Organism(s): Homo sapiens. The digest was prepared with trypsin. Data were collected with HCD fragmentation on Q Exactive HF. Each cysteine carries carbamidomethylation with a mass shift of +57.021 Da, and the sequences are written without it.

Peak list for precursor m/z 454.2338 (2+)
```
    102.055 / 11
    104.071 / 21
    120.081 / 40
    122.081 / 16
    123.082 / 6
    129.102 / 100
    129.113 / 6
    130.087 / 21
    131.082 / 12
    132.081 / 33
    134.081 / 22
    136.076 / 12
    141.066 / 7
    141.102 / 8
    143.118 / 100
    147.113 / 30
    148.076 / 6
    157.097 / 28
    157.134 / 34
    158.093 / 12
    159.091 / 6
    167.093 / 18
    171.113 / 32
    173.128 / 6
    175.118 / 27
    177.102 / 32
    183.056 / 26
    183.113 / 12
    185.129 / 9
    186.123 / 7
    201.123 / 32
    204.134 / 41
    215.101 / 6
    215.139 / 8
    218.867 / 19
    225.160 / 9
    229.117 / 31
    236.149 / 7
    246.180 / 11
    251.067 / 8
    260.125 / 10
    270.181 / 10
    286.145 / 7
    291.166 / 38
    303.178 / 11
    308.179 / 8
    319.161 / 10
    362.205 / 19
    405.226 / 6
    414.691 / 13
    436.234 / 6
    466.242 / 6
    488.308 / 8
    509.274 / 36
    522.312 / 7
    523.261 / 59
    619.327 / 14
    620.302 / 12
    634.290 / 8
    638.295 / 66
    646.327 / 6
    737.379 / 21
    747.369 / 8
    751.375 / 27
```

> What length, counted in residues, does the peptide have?
9 residues.

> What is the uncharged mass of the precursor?
906.453 Da, obtained as 2 × (m/z − 1.00728).

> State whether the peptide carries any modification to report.
Nope.

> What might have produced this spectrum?
GVLDGYGAR
Reliability: 99%

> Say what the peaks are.
a2+ at 129.10, y6+ at 638.30, y5+ at 523.26, b2+ at 157.10, y7+ at 751.38, y1+ at 175.12, imm(Y) at 136.08, y1-NH3+ at 158.09, y3+ at 303.18, b3+ at 270.18, y4+ at 466.24, imm(R) at 129.11